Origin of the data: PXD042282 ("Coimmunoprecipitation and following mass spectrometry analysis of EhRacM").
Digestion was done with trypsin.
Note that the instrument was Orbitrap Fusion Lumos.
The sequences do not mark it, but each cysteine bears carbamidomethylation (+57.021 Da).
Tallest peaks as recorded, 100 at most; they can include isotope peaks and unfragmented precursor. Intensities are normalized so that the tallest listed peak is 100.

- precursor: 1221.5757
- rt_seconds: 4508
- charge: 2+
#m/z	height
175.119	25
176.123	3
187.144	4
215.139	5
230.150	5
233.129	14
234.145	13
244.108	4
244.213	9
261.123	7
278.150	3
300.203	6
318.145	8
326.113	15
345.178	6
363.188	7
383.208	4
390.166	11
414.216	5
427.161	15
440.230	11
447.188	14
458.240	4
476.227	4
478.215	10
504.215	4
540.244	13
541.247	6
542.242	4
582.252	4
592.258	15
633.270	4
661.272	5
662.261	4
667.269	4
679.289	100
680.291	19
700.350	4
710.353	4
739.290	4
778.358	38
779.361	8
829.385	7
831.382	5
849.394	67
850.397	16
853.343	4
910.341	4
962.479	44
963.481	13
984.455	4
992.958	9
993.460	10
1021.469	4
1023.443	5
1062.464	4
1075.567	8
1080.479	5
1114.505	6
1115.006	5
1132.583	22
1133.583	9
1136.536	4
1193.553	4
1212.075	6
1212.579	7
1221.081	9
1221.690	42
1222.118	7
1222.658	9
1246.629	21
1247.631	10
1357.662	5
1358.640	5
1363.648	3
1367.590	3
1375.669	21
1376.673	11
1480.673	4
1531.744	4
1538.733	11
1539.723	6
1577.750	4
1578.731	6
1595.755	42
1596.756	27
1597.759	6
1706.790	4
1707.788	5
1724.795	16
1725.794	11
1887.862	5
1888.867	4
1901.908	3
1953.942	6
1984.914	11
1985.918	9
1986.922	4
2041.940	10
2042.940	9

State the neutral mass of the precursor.
From (m/z − 1.00728) × 2 we get 2441.137 Da.

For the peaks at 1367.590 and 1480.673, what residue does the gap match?
It works out to 113.083, which fits leucine or isoleucine (L/I) (residue mass 113.084).

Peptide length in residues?
22 residues.

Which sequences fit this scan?
* LTWGPYEGYENGIIAVSNDESK, 99%

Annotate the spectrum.
234.15: y2, 363.19: y3, 478.22: y4, 592.26: y5, 679.29: y6, 778.36: y7, 849.39: y8, 962.48: y9, 1075.57: y10, 1132.58: y11, 1246.63: y12, 1375.67: y13, 1538.73: y14, 1595.76: y15, 1724.80: y16, 1887.86: y17, 1984.91: y18, 992.96: y18++, 2041.94: y19, 1021.47: y19++, 1114.51: y20++, 215.14: b2, 458.24: b4, 1367.59: b12, 1480.67: b13, 345.18: y3-H2O, 661.27: y6-H2O, 662.26: y6-NH3, 831.38: y8-H2O, 1357.66: y13-H2O, 1358.64: y13-NH3, 1577.75: y15-H2O, 1578.73: y15-NH3, 1706.79: y16-H2O, 984.46: y18-NH3++, 383.21: b3-H2O, 440.23: b4-H2O, 700.35: b6-H2O, 829.39: b7-H2O, 187.14: a2, 233.13: internal PY-CO, 244.11: internal WG, 261.12: internal PY, 318.15: internal GPY, 390.17: internal PYE, 447.19: internal GPYE, 739.29: internal PYEGYE, 680.29: y6 isotope, 779.36: y7 isotope, 850.40: y8 isotope, 963.48: y9 isotope, 993.46: y18++ isotope, 1115.01: y20++ isotope, 1133.58: y11 isotope, 1247.63: y12 isotope, 1376.67: y13 isotope, 1539.72: y14 isotope, 1596.76: y15 isotope, 1597.76: y15 2nd isotope, 1707.79: y16-H2O isotope, 1725.79: y16 isotope, 1888.87: y17 isotope, 1985.92: y18 isotope, 1986.92: y18 2nd isotope, 2042.94: y19 isotope